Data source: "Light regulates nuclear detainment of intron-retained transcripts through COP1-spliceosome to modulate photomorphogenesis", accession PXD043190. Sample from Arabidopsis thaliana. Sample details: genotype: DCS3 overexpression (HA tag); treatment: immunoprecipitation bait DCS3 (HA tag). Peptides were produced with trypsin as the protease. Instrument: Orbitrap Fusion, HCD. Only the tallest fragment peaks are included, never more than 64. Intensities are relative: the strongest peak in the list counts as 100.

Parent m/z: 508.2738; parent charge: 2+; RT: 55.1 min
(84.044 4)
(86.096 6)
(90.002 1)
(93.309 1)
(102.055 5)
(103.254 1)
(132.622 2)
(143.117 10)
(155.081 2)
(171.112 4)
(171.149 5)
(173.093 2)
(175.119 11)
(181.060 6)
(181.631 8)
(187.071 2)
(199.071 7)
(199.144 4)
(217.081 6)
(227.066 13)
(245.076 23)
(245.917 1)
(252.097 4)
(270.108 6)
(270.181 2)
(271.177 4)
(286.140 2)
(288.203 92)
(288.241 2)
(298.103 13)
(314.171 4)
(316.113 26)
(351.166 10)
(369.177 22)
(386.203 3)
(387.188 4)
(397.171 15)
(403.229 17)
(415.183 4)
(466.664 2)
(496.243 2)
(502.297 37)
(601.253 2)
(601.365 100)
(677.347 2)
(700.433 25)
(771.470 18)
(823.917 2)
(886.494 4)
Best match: EDAVVVDLR
Estimated confidence: 0.40
Lower-ranked matches: EDAVVDVLR (confidence 0.35)
The peaks leave doubt about the order of one residue pair.
Ions assigned under the best match:
- 84.044: imm E-H2O
- 86.096: imm L/I
- 102.055: a1
- 143.117: internal AV-CO
- 171.112: internal AV
- 171.149: internal VV-CO
- 175.119: y1
- 187.071: internal DA
- 199.144: internal VV
- 217.081: a2
- 227.066: b2-H2O
- 245.076: b2
- 270.181: internal AVV
- 271.177: y2-NH3
- 286.140: internal DAV
- 288.203: y2
- 298.103: b3-H2O
- 314.171: internal VVD
- 316.113: b3
- 386.203: y3-NH3
- 387.188: a4
- 397.171: b4-H2O
- 403.229: y3
- 415.183: b4
- 496.243: b5-H2O
- 502.297: y4
- 601.365: y5
- 700.433: y6
- 771.470: y7
- 886.494: y8